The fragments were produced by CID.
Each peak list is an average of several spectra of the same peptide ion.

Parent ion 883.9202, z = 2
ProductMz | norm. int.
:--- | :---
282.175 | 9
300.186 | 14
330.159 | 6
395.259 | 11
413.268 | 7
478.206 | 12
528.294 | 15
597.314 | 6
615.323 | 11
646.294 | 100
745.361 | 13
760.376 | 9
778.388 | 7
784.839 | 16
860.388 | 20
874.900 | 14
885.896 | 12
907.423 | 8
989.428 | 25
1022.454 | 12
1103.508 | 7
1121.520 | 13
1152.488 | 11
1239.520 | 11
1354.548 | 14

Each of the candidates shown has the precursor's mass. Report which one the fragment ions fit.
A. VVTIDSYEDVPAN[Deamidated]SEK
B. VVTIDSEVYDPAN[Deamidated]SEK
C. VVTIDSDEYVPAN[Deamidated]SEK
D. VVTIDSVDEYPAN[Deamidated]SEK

A, VVTIDSYEDVPAN[Deamidated]SEK. A count of matched b and y ions gives 17 for A, 11 for B, 13 for C and 11 for D.

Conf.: 99%
Fragment matches:
b3-H2O 282.175
b3 300.186
internal TID 330.159
b4-H2O 395.259
b4 413.268
y4 478.206
b5 528.294
b6-H2O 597.314
b6 615.323
y6 646.294
y7 745.361
b7-H2O 760.376
b7 778.388
y14++ 784.839
y8 860.388
precursor-H2O++ 874.900
b8 907.423
y9 989.428
b9 1022.454
b10-H2O 1103.508
b10 1121.520
y10 1152.488
y11 1239.520
y12 1354.548